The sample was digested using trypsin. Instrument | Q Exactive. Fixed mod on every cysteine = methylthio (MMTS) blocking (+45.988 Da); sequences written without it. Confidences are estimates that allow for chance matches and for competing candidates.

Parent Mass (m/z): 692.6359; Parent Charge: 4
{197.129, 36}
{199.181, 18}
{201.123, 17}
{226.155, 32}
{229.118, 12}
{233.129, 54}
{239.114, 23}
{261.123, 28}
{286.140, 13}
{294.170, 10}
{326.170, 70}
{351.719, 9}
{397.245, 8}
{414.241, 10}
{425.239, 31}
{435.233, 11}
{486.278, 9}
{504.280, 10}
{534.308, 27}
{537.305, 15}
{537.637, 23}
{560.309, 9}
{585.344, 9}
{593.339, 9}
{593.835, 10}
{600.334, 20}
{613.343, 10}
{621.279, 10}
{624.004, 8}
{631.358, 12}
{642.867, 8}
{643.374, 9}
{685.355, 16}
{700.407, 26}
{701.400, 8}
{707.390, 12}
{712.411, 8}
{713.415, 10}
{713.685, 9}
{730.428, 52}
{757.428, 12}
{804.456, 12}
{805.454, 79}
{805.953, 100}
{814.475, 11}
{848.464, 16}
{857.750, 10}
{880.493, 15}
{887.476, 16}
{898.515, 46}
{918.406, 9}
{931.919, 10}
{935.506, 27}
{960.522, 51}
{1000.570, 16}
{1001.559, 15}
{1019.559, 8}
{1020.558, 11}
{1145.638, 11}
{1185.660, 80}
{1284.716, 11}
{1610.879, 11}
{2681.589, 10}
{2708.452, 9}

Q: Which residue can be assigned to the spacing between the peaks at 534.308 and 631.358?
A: The gap amounts to 97.050; the matching residue is proline (P) at residue mass 97.053.

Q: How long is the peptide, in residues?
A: It contains 25 residues.

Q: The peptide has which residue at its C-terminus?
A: Arginine (R)

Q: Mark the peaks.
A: y4 = 504.280, y6 +PV = 700.407, y8 +PY = 960.522, y10 +PK = 1185.660, y10^2 = 593.339, y11 +V = 1284.716, y11^2 = 642.867, y12^2 +E = 707.390, y14^2 +PV = 805.454, y14^3 = 537.305, y16^2 +PY = 935.506, y16^3 = 624.004, y18^2 +PA = 1019.559, b2 +VP = 197.129, b5 +VHT = 534.308, b6 +P = 631.358, b7 +V = 730.428, b8^2 +P = 414.241, b9 +A = 898.515, y5-H2O = 585.344, b6-H2O = 613.343, b7-H2O = 712.411, b9-H2O = 880.493, int. VT = 201.123, int. PK = 226.155, int. VE = 229.118, int. PY-CO = 233.129, int. HT = 239.114, int. PY = 261.123, int. PVE = 326.170, int. PVTV = 397.245, int. PVEV = 425.239, int. PVHT = 435.233, int. PYPVEV = 685.355, y14^3 13C = 537.637, y10^2 13C = 593.835, y11^2 13C = 643.374, y14^2 13C = 805.953

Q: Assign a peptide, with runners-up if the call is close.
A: VPVHTPVPAPYPVEVPKPYPVTVER
Confidence: 0.99

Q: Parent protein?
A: Uncharacterized protein LOC103509809 (LOC103509809, A0A3Q0IUA7), residues 9 to 33.

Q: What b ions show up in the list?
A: b2, b5, b6, b7, b8 and b9.